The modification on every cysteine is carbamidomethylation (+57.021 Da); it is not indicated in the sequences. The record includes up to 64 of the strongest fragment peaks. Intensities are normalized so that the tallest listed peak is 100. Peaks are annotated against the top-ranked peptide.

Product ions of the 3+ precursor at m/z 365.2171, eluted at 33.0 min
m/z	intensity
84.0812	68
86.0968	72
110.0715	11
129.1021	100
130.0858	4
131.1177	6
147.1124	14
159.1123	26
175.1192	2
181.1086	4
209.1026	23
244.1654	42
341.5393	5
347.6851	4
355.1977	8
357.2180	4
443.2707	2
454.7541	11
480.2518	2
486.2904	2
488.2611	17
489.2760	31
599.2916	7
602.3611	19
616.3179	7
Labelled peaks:
147.11: y1+ +K
244.17: y2+ +P
486.29: y4+ +IE
443.27: y8++
341.54: y9+++ +H
209.10: b2+ +AH
480.25: b5+ +TAV
129.10: y1-H2O+
130.09: y1-NH3+
355.20: y3-H2O+
181.11: a2+
84.08: immonium K-NH3
86.10: immonium L/I
110.07: immonium H
Suggested sequence: AHTAVKIEPK (99%)
Modified residues: none | Mass error: +0.3 ppm

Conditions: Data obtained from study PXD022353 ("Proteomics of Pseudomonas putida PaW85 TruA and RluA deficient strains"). Sample from Pseudomonas putida KT2440. The sample: strain: PaW85 (KT2440 isogenic); material: whole cells; genotype: wild type; medium: M9 glucose + casamino acids; time: mid-log phase. The protease here was trypsin. Spectra were acquired on LTQ Orbitrap XL.